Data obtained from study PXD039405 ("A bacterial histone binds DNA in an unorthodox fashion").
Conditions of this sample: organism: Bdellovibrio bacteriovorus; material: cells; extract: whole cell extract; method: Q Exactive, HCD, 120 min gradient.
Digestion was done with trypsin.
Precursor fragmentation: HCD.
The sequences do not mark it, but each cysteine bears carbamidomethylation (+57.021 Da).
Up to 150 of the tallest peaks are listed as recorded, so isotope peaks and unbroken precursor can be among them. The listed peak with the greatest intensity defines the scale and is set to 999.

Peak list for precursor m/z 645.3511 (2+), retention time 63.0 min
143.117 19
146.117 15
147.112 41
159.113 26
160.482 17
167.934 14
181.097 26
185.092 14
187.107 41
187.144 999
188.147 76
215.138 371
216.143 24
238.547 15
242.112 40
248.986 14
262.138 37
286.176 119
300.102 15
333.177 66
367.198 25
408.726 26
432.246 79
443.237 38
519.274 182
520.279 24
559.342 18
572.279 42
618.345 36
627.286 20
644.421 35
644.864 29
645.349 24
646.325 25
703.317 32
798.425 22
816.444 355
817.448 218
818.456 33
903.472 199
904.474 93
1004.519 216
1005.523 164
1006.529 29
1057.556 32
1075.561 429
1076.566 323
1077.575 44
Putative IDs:
1. TIATSPTVSVGEK, 99%
Modified residues: none
Molecular formula: C55H96N14O21
Calculated monoisotopic mass: 1288.6874 Da
Matched intensity: 91%
Bond coverage: 9 of 12
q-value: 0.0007
Source protein: ABC transporter substrate-binding protein (B9G79_08215, A0A1Z3N7X4)
Protein positions: 126-138
Organism: Bdellovibrio bacteriovorus
Precursor neutral mass: 1288.688 Da
Stretches of unproven order: T1-I2, P6-T7, G11-E12
Annotated peaks:
147.11 → y1
333.18 → y3
432.25 → y4
519.27 → y5
618.35 → y6
816.44 → y8
408.73 → y8++
903.47 → y9
1004.52 → y10
1075.56 → y11
215.14 → b2
286.18 → b3
798.43 → y8-H2O
443.24 → y9-H2O++
1057.56 → y11-H2O
187.14 → a2
645.35 → precursor++
159.11 → internal VS-CO
185.09 → internal SP
187.11 → internal VS
188.15 → a2 isotope
216.14 → b2 isotope
520.28 → y5 isotope
817.45 → y8 isotope
818.46 → y8 2nd isotope
904.47 → y9 isotope
1005.52 → y10 isotope
1006.53 → y10 2nd isotope
1076.57 → y11 isotope
1077.58 → y11 2nd isotope